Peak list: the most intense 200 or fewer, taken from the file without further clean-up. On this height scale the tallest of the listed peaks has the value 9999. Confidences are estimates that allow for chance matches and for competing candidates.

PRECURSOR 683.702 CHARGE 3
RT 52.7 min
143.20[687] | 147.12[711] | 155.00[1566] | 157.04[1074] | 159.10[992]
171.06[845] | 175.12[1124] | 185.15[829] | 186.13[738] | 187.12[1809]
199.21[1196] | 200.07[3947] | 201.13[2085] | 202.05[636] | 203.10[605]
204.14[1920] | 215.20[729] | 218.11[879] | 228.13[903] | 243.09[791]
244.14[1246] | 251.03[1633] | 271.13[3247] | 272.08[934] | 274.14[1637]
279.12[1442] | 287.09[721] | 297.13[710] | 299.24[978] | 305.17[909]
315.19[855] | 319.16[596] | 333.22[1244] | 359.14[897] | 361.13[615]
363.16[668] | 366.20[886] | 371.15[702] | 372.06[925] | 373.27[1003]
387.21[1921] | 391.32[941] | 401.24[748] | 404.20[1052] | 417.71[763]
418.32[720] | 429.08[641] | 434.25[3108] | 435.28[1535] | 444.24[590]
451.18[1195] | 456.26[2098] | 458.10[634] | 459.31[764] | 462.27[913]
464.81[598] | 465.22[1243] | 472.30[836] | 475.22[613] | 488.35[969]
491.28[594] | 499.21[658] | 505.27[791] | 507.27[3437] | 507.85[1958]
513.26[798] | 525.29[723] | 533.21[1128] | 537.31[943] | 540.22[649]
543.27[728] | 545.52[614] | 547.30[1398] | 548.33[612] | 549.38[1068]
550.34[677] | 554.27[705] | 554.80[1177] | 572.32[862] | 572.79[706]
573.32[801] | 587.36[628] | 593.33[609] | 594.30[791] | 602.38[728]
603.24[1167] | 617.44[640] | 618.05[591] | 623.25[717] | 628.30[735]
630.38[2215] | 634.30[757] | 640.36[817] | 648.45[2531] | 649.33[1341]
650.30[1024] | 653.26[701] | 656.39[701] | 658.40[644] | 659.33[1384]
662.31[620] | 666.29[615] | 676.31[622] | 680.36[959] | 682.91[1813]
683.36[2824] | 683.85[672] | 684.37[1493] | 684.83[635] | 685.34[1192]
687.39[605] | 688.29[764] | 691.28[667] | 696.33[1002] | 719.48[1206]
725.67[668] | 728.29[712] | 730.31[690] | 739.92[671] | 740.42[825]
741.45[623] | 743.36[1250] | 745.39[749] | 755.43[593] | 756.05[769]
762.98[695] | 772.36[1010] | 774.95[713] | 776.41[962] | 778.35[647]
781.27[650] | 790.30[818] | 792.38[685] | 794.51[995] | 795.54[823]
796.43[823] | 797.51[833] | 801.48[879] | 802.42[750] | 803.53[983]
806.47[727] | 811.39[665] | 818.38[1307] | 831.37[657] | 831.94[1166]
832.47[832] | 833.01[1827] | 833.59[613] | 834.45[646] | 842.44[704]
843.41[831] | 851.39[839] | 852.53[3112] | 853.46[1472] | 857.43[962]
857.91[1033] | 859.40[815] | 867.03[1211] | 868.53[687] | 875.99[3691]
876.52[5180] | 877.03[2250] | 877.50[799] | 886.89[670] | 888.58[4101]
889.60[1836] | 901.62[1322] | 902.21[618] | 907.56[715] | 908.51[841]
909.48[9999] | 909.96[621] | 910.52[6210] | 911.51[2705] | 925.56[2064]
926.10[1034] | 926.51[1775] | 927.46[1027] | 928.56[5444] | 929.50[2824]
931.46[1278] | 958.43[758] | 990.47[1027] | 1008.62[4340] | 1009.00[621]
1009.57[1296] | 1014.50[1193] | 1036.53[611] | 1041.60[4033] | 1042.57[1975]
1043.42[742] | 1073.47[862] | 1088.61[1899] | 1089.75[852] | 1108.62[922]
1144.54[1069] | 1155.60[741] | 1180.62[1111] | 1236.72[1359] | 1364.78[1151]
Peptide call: AGAVSDAIKDIVGGFTITEGK (0.99)
Elemental formula: C90H149N23O31
Matched intensity: 28%
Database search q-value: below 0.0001
Source protein: Nitrogen regulatory protein P-II (Nmar_1523, A9A4W5)
Residues: 15-35
Order not fixed by the main ion series: A1-A3, G14-F15
Fragment ions:
909.48 → y9+
928.56 → b10+
1008.62 → y10+
1041.60 → b11+
200.07 → b3+
875.99 → y17++
852.53 → y8+
434.25 → y4+
929.50 → b10+ M+1
648.45 → y6+
630.38 → y6-H2O+
925.56 → y18++
1042.57 → b11+ M+1
204.14 → y2+
187.12 → y2-NH3+
853.46 → y8+ M+1
547.30 → y5+
1236.72 → y12+
649.33 → y6+ M+1
333.22 → y3+
1364.78 → y13+
299.24 → b4+
572.32 → b7+
315.19 → y3-H2O+
832.47 → y16++
796.43 → b9-NH3+
774.95 → y15++
147.12 → y1+
554.27 → b7-H2O+
834.45 → y8-H2O+
548.33 → y5+ M+1
464.81 → b10++

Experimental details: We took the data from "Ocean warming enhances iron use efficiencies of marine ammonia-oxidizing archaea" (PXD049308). The biological source of the sample is Nitrosopumilus maritimus SCM1. Sample conditions: strain: SCM1; material: whole cells; medium: trace metal clean medium with 1 mM ammonia. The enzyme used for digestion was trypsin. Recorded on Orbitrap Fusion. Low-resolution MS/MS; allow 0.5 m/z on fragment masses.